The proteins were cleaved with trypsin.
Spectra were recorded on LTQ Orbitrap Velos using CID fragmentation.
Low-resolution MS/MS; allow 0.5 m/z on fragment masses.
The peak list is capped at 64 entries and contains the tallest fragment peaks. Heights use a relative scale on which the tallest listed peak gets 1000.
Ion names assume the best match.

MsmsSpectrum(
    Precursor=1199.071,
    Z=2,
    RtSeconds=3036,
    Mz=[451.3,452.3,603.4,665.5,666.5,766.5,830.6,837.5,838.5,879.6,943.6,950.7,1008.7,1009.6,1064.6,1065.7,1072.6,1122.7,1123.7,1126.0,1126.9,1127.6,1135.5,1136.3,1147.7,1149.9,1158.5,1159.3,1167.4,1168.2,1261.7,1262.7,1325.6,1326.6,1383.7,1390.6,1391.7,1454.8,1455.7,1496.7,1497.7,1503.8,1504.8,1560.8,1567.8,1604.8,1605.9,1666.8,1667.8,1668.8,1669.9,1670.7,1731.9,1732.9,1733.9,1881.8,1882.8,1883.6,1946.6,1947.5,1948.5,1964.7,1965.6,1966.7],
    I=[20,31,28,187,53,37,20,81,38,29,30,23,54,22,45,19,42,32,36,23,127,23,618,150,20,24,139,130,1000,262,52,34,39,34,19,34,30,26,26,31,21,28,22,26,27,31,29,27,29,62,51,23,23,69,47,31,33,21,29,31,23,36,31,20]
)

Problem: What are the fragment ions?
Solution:
m/z 451.3: y3
m/z 665.5: y5
m/z 837.5: y7
m/z 950.7: y8
m/z 1064.6: y9
m/z 1325.6: y11
m/z 1454.8: y12
m/z 1567.8: y13
m/z 452.3: b1
m/z 830.6: b4
m/z 943.6: b5
m/z 1072.6: b6
m/z 1560.8: b10
m/z 1732.9: b12
m/z 666.5: y5 M+1
m/z 838.5: y7 M+1
m/z 1065.7: y9 M+1
m/z 1326.6: y11 M+1
m/z 1455.7: y12 M+1
m/z 1733.9: b12 M+1

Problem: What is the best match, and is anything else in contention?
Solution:
1. (itraq8)-M(ox)SQYLENM(ox)NIGDTIEFR: 99%